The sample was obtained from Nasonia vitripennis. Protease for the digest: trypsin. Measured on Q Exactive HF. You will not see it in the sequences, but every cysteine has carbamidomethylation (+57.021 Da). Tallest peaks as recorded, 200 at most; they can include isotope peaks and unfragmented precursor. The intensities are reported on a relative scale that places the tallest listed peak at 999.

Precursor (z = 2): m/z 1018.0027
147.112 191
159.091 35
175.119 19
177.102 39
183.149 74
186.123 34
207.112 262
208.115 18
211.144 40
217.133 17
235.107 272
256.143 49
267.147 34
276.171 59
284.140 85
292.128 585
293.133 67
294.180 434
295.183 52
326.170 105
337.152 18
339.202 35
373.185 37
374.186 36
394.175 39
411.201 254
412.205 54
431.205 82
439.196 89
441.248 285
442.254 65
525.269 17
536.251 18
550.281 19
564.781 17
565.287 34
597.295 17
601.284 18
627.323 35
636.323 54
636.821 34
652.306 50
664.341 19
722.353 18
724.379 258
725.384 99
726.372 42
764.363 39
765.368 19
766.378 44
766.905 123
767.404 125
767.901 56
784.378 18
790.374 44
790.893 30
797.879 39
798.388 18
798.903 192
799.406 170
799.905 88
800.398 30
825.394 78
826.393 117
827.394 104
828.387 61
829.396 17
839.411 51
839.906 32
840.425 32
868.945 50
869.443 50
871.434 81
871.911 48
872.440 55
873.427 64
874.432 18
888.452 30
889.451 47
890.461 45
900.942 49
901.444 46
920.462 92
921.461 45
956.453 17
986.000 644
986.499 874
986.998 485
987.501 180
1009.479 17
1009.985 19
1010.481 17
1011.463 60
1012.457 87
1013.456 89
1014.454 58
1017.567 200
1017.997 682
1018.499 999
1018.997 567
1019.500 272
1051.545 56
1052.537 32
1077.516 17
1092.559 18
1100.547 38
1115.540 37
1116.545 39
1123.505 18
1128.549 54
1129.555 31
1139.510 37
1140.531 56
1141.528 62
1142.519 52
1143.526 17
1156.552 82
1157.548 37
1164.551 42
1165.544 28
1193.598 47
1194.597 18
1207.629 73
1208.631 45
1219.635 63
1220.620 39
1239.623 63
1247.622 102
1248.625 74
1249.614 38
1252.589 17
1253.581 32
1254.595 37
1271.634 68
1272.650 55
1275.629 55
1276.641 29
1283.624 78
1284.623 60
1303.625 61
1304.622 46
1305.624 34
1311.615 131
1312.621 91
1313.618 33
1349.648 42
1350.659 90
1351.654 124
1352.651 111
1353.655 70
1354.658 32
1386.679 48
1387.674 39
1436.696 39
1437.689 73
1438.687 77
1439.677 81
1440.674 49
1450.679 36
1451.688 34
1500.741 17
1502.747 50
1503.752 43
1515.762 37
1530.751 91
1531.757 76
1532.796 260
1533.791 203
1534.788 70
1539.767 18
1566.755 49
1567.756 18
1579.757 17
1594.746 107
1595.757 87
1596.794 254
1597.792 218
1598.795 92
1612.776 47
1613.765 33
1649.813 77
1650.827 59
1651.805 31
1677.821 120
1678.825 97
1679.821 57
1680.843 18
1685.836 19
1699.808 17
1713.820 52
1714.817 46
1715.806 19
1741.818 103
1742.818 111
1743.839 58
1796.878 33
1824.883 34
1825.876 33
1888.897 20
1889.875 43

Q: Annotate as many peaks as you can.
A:
y1 +K	147.11
y2 +F	294.18
y3 +F	441.25
y4 +W	627.32
y5 +P	724.38
y8 +PM[Oxidation]F	1115.54
y9 +R	1271.63
y9++	636.32
y10 +D	1386.68
y12 +PL	1596.79
y12++	798.90
y14++ +GF	900.94
b2 +SF	235.11
b3 +G	292.13
b4 +F	439.20
b5 +P	536.25
b7 +LD	764.36
b8 +R	920.46
b10 +PM[Oxidation]	1164.55
b11 +F	1311.62
b13 +PW	1594.75
b13++	797.88
b14 +F	1741.82
b15 +F	1888.90
y2-H2O	276.17
y9-CH4SO	1207.63
y9-NH3	1254.60
y12-CH4SO	1532.80
y12-NH3	1579.76
y12-CH4SO++	766.91
y14-CH4SO++	868.95
b10-CH4SO	1100.55
b11-CH4SO	1247.62
b13-CH4SO	1530.75
b14-CH4SO	1677.82
b15-CH4SO	1824.88
a2	207.11
a4	411.20
a11	1283.62
a13	1566.76
a14	1713.82
precursor-CH4SO++	986.00
precursor-NH3++	1009.48
precursor++	1018.00
PLD internal	326.17
FPW internal	431.21
imm(W)	159.09
a2 M+1	208.12
b3 M+1	293.13
y2 M+1	295.18
a4 M+1	412.21
y3 M+1	442.25
y9++ M+1	636.82
y5 M+1	725.38
b7 M+1	765.37
y12-CH4SO++ M+1	767.40
y12-CH4SO++ M+2	767.90
b13++ M+1	798.39
y12++ M+1	799.41
y12++ M+2	799.91
y14-CH4SO++ M+1	869.44
y14++ M+1	901.44
b8 M+1	921.46
precursor-CH4SO++ M+1	986.50
precursor-CH4SO++ M+2	987.00
precursor-CH4SO++ M+3	987.50
precursor-NH3++ M+1	1009.99
precursor-NH3++ M+2	1010.48
precursor++ M+1	1018.50
precursor++ M+2	1019.00
precursor++ M+3	1019.50
y8 M+1	1116.55
b10 M+1	1165.54
y9-CH4SO M+1	1208.63
b11-CH4SO M+1	1248.63
a11 M+1	1284.62
b11 M+1	1312.62
b11 M+2	1313.62
y10 M+1	1387.67
b13-CH4SO M+1	1531.76
y12-CH4SO M+1	1533.79
y12-CH4SO M+2	1534.79
a13 M+1	1567.76
b13 M+1	1595.76
y12 M+1	1597.79
y12 M+2	1598.80
b14-CH4SO M+1	1678.83
b14-CH4SO M+2	1679.82
a14 M+1	1714.82
a14 M+2	1715.81
b14 M+1	1742.82
b15-CH4SO M+1	1825.88

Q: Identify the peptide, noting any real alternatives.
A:
#1 SFGFPLDRPM[Oxidation]FPWFFK | 99%

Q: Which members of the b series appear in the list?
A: b2, b3, b4, b5, b7, b8, b10, b11, b13, b14 and b15.

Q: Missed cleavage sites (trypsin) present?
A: None were missed.

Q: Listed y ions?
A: y1, y2, y3, y4, y5, y8, y9, y10, y12 and y14.

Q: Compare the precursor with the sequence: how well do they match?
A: That is an error of +2.3 ppm, since the calculated m/z is 1018.0004.